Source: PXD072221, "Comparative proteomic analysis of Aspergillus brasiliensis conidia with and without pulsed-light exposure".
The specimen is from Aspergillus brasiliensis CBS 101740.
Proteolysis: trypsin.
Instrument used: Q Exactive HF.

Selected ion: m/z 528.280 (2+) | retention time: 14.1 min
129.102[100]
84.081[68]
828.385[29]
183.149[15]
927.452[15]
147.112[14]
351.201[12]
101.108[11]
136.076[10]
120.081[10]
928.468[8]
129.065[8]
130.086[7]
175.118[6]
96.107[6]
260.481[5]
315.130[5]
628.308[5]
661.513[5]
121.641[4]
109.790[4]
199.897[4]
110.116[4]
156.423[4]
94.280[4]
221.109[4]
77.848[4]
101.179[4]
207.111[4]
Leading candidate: KVAENYGFK, probability 99%
Formula: C49H74N12O14
Explained intensity: 75%
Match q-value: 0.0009
Organism: Aspergillus brasiliensis
Observed mass: 1054.545 Da
Interpreted peaks: 147.112 -> y1+ | 351.201 -> y3+ | 628.308 -> y5+ | 828.385 -> y7+ | 927.452 -> y8+ | 129.102 -> y1-H2O+ | 130.086 -> y1-NH3+ | 101.108 -> a1+ | 315.130 -> internal AEN | 84.081 -> K-NH3 immonium | 120.081 -> F immonium | 136.076 -> Y immonium